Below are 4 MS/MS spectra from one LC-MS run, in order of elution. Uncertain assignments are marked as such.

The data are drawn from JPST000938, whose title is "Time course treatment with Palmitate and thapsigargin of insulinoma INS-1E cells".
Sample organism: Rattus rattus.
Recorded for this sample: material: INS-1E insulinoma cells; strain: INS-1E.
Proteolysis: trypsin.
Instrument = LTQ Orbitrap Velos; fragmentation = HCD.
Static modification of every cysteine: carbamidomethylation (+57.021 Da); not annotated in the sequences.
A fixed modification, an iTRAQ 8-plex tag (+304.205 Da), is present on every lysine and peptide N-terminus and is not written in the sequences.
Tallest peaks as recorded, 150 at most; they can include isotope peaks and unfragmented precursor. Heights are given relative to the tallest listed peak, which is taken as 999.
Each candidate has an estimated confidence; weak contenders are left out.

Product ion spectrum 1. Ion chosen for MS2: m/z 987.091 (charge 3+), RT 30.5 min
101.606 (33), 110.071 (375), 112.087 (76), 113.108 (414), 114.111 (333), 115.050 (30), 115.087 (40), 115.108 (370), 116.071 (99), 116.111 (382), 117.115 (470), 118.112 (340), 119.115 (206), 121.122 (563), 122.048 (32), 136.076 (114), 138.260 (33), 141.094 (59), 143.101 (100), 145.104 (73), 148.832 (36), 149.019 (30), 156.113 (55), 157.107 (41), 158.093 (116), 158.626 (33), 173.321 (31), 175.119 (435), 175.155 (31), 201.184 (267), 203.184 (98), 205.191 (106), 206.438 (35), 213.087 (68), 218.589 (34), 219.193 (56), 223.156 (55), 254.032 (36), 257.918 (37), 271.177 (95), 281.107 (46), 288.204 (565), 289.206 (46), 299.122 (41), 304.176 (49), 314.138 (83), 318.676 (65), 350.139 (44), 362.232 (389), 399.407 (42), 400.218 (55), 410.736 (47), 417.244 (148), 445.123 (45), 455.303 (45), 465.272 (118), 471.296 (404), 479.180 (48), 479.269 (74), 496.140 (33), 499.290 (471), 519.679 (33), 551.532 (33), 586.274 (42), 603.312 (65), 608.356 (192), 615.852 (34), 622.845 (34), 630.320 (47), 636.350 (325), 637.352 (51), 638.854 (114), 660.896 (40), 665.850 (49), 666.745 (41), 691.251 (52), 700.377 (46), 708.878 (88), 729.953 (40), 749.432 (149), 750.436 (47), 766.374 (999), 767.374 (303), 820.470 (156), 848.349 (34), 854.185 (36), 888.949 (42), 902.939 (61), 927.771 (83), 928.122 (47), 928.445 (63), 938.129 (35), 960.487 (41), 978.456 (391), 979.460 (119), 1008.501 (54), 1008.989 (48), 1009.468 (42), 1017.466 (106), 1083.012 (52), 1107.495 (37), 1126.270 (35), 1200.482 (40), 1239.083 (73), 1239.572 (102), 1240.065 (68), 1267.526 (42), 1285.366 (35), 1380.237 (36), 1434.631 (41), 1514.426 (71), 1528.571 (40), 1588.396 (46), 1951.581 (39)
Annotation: nothing assigned
Rank 1: unidentified

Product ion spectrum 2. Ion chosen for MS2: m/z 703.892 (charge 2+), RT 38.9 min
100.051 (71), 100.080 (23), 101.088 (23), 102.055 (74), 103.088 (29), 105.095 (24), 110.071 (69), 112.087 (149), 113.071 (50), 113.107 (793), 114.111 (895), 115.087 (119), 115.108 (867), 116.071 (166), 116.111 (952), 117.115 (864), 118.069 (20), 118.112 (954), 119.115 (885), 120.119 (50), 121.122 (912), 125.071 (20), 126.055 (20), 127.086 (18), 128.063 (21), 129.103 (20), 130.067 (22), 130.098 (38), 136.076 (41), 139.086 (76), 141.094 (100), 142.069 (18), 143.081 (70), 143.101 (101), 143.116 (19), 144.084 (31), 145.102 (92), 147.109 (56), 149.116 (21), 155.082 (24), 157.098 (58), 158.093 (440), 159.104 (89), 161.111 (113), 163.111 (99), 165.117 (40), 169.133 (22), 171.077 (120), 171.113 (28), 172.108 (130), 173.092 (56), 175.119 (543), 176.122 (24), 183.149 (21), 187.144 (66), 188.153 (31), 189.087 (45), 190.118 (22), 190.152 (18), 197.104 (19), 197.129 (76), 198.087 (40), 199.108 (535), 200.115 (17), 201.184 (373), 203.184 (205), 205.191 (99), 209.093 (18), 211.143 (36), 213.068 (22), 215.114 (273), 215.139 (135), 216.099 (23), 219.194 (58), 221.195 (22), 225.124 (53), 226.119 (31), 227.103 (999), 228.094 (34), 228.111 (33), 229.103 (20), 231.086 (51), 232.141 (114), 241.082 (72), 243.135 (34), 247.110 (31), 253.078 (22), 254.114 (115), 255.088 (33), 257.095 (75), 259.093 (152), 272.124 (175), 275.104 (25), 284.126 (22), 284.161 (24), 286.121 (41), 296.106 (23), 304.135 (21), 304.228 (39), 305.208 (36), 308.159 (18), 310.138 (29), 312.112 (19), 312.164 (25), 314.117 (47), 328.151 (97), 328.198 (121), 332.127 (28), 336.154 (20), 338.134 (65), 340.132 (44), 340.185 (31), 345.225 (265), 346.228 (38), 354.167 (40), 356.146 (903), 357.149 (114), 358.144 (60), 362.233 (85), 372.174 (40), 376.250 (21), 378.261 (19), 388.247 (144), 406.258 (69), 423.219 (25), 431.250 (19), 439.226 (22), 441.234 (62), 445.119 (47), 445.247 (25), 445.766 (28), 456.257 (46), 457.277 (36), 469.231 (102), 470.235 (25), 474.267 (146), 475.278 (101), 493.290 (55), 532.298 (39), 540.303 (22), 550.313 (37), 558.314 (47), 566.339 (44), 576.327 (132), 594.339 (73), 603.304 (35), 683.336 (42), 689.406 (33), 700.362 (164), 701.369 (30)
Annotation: 175.119 is y1 | 232.141 is y2 | 345.225 is y3 | 474.267 is y4 | 603.304 is y5 | 700.362 is y6 | 406.258 is b1 | 493.290 is b2 | 594.339 is b3 | 158.093 is y1-NH3 | 215.114 is y2-NH3 | 328.198 is y3-NH3 | 456.257 is y4-H2O | 683.336 is y6-NH3 | 475.278 is b2-H2O | 576.327 is b3-H2O | 689.406 is b4-H2O | 378.261 is a1 | 566.339 is a3 | 338.134 is int(PEE-H2O) | 340.185 is int(IPE) | 354.167 is int(EEL-H2O) | 356.146 is int(PEE) | 372.174 is int(EEL) | 441.234 is int(TIPE) | 469.231 is int(IPEE) | 102.055 is immonium E | 112.087 is immonium R-NH3 | 305.208 is tag ion | 113.107 is tag reporter | 114.111 is tag reporter | 115.108 is tag reporter | 116.111 is tag reporter | 117.115 is tag reporter | 118.112 is tag reporter | 119.115 is tag reporter | 120.119 is tag reporter | 121.122 is tag reporter | 176.122 is y1 isotope | 346.228 is y3 isotope | 357.149 is int(PEE) isotope | 470.235 is int(IPEE) isotope | 701.369 is y6 isotope
Rank 1: TSTIPEELGR
Confidence: 0.99

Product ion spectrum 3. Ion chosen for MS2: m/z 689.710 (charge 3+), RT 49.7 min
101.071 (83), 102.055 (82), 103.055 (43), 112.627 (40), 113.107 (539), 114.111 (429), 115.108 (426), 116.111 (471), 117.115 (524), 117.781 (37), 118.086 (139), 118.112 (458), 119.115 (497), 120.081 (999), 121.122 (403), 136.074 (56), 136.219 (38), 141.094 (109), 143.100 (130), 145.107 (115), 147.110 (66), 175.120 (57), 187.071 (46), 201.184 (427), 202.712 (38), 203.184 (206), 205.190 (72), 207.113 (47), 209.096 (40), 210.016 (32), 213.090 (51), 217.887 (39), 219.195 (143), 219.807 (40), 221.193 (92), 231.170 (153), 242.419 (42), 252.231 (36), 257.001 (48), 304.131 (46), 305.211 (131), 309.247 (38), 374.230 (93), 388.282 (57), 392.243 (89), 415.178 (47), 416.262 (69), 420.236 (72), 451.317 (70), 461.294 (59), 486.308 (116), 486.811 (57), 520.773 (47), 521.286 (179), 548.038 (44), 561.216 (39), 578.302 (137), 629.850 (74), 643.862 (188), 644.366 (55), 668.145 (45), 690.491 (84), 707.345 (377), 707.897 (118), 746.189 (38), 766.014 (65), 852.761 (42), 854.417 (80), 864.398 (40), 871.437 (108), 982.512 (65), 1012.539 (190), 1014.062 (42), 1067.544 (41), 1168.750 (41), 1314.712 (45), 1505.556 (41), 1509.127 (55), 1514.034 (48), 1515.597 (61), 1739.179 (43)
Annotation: 231.170 is y2 | 392.243 is b1 | 521.286 is b2 | 578.302 is b3 | 707.345 is b4 | 854.417 is b5 | 643.862 is b6++ | 707.897 is b7++ | 101.071 is immonium Q | 102.055 is immonium E | 305.211 is tag ion | 113.107 is tag reporter | 114.111 is tag reporter | 115.108 is tag reporter | 116.111 is tag reporter | 117.115 is tag reporter | 118.112 is tag reporter | 119.115 is tag reporter | 121.122 is tag reporter | 644.366 is b6++ isotope
Rank 1: SEGEFKQTSSFLV
Confidence: 0.95

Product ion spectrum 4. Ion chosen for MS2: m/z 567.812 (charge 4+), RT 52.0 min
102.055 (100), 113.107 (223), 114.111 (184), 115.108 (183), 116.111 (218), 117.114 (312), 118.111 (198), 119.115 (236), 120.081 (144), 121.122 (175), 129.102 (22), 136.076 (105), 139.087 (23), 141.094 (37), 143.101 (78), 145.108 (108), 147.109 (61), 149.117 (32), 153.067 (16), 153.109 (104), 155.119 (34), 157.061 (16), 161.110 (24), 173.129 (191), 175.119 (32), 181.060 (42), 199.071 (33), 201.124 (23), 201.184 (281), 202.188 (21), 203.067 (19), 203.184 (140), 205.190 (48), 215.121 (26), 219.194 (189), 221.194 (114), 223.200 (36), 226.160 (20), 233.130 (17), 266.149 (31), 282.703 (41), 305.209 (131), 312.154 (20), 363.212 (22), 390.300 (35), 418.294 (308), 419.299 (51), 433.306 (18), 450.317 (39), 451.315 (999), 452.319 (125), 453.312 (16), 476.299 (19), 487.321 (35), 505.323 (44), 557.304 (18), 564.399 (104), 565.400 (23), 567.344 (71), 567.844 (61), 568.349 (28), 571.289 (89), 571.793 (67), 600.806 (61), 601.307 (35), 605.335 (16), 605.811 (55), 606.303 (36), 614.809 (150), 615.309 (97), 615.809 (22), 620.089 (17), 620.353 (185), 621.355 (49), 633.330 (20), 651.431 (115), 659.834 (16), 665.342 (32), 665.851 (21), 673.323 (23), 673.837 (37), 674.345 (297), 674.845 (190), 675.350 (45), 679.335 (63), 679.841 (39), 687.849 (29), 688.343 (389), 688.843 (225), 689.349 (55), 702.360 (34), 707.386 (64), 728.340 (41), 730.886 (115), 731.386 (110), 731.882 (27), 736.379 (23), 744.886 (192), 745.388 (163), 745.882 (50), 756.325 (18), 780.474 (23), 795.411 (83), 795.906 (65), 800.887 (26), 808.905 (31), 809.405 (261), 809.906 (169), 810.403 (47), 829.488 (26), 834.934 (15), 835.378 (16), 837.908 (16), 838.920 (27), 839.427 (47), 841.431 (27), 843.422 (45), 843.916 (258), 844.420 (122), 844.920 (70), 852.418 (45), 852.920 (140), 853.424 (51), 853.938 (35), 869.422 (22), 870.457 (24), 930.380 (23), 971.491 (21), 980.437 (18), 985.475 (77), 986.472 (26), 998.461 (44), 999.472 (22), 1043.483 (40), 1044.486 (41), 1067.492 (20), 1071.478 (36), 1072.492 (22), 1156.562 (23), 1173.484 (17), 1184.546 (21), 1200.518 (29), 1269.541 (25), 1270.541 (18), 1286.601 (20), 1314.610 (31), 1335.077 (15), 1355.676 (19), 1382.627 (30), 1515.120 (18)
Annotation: 451.315 is y1 | 226.160 is y1++ | 564.399 is y2 | 282.703 is y2++ | 651.431 is y3 | 780.474 is y4 | 418.294 is b1 | 505.323 is b2 | 620.353 is b3 | 707.386 is b4 | 870.457 is b5 | 985.475 is b6 | 571.289 is b7++ | 614.809 is b8++ | 688.343 is b9++ | 744.886 is b10++ | 809.405 is b11++ | 852.920 is b12++ | 433.306 is y1-H2O | 487.321 is b2-H2O | 605.811 is b8-H2O++ | 606.303 is b8-NH3++ | 679.335 is b9-H2O++ | 736.379 is b10-NH3++ | 800.887 is b11-NH3++ | 843.916 is b12-H2O++ | 390.300 is a1 | 173.129 is int(SL-CO) | 201.124 is int(SL) | 203.067 is int(SD) | 102.055 is immonium E | 136.076 is immonium Y | 305.209 is tag ion | 113.107 is tag reporter | 114.111 is tag reporter | 115.108 is tag reporter | 116.111 is tag reporter | 117.114 is tag reporter | 118.111 is tag reporter | 119.115 is tag reporter | 121.122 is tag reporter | 419.299 is b1 isotope | 452.319 is y1 isotope | 565.400 is y2 isotope | 571.793 is b7++ isotope | 615.309 is b8++ isotope | 615.809 is b8++ 2nd isotope | 621.355 is b3 isotope | 679.841 is b9-H2O++ isotope | 688.843 is b9++ isotope | 689.349 is b9++ 2nd isotope | 745.388 is b10++ isotope | 745.882 is b10++ 2nd isotope | 809.906 is b11++ isotope | 810.403 is b11++ 2nd isotope | 844.420 is b12-H2O++ isotope | 844.920 is b12-H2O++ 2nd isotope | 853.424 is b12++ isotope | 853.938 is b12++ 2nd isotope | 986.472 is b6 isotope
Rank 1: LSDSYDRSFLESLK
Confidence: 0.99